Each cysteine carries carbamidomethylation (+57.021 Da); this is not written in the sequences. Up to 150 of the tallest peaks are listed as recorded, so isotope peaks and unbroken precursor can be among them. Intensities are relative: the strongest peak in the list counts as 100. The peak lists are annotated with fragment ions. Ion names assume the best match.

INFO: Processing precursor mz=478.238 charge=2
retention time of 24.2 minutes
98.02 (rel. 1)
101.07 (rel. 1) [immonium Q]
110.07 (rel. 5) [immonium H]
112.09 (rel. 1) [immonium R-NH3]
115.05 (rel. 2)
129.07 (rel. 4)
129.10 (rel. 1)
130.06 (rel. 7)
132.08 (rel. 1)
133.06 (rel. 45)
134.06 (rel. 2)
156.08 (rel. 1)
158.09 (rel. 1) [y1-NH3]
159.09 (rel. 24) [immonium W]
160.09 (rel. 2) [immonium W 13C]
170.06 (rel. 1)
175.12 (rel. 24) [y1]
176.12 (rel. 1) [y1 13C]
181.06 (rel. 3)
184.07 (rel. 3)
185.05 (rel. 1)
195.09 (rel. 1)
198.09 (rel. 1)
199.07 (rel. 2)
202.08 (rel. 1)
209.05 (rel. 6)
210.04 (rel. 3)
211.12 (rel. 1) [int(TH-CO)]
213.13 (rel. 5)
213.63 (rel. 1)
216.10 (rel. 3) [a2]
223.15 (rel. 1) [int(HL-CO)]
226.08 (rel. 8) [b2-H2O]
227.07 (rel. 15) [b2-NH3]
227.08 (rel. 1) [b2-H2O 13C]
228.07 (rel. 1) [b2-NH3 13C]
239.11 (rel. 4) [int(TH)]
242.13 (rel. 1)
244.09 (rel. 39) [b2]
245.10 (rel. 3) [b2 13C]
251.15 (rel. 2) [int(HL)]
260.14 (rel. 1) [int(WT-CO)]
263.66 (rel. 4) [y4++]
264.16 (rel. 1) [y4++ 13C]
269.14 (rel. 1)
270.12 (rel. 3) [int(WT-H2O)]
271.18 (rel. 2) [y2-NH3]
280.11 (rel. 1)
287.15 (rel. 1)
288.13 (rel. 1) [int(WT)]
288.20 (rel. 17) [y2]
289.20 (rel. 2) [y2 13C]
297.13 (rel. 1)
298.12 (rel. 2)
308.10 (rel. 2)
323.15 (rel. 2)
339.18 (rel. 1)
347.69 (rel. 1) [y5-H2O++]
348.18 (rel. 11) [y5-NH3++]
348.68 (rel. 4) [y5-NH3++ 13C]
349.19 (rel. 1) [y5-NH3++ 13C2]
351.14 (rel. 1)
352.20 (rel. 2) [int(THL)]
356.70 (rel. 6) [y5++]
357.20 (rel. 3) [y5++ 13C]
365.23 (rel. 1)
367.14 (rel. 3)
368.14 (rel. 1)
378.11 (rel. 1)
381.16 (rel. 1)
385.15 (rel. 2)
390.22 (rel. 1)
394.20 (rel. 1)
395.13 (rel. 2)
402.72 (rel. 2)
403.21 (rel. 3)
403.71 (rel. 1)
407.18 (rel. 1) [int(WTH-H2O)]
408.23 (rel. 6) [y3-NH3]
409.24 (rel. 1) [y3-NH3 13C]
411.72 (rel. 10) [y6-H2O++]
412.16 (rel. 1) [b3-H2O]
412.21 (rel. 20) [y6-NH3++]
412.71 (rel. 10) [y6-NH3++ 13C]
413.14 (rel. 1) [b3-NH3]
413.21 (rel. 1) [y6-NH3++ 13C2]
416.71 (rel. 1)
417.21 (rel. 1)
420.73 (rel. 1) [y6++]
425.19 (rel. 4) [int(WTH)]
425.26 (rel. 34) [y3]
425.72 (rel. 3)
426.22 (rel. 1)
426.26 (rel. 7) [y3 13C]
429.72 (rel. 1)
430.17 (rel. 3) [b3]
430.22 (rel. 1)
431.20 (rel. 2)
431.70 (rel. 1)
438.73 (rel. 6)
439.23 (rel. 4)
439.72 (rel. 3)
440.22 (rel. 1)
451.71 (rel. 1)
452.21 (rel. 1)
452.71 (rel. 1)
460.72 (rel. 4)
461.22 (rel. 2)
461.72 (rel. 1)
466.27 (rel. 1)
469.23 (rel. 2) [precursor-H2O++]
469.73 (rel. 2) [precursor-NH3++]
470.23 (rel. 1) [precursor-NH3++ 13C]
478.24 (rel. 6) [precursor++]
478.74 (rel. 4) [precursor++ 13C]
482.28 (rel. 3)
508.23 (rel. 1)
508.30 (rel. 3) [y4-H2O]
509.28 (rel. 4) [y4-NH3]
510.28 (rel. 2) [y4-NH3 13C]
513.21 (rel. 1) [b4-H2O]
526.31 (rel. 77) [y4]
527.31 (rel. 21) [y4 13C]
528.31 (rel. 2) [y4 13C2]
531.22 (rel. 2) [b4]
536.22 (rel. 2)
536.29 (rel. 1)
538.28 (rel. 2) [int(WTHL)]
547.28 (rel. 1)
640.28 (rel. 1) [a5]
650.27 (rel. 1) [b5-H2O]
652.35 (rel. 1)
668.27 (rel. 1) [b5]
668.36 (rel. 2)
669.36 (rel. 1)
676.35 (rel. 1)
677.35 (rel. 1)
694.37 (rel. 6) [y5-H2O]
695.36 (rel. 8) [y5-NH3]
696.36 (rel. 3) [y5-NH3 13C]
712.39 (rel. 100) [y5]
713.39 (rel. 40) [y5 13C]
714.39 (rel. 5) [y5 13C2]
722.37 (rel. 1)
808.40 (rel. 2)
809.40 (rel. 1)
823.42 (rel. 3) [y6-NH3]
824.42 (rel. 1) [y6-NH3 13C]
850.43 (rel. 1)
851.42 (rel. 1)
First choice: DQWTHLR
Assignment confidence: confident
Elemental formula: C42H62N14O12
Monoisotopic mass: 954.4672 Da
Backbone bonds with an ion: 6 of 6
From protein: Hypothetical lipoprotein (Fjoh_1393, A5FK44)
Location: 235-241
Neutral mass: 954.461 Da

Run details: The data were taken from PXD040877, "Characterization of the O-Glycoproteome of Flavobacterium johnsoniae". Sample species: Flavobacterium johnsoniae UW101. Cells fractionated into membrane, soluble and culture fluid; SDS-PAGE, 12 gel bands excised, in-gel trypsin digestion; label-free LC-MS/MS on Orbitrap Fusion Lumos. The proteins had been digested by trypsin. Data were collected on Orbitrap Fusion Lumos.